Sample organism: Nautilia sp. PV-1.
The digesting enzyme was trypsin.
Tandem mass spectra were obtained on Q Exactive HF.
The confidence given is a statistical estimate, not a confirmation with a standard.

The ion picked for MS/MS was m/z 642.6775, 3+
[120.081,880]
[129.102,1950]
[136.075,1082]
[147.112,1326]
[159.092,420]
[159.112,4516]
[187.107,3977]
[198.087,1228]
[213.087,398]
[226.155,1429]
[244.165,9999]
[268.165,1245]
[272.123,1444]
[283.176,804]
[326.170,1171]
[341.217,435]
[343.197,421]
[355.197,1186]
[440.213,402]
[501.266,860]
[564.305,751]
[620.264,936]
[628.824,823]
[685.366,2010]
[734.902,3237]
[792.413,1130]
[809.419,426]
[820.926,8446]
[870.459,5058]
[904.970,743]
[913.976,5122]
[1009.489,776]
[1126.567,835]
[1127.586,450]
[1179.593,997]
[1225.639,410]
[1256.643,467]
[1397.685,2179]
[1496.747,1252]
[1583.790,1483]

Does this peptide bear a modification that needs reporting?
No, none.

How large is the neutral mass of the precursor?
Result 1925.011 Da; calc: (m/z − 1.00728) × 3.

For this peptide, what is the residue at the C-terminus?
Lysine, i.e. K.

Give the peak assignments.
y1-18 129.10
y1 147.11
a2 159.11
b2 187.11
y2-18 226.16
y2 244.17
b3-18 268.17
VGD internal 272.12
b4 343.20
y3-18 355.20
b5-18 440.21
y5 501.27
y10(2+) 564.31
y11(2+) 628.82
y12(2+) 685.37
y13(2+) 734.90
y14(2+) 792.41
y15(2+) 820.93
y16(2+) 870.46
y17-18(2+) 904.97
y17(2+) 913.98
y11 1256.64

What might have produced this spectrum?
VSVGDVLELDRIEGAEPK (near certain)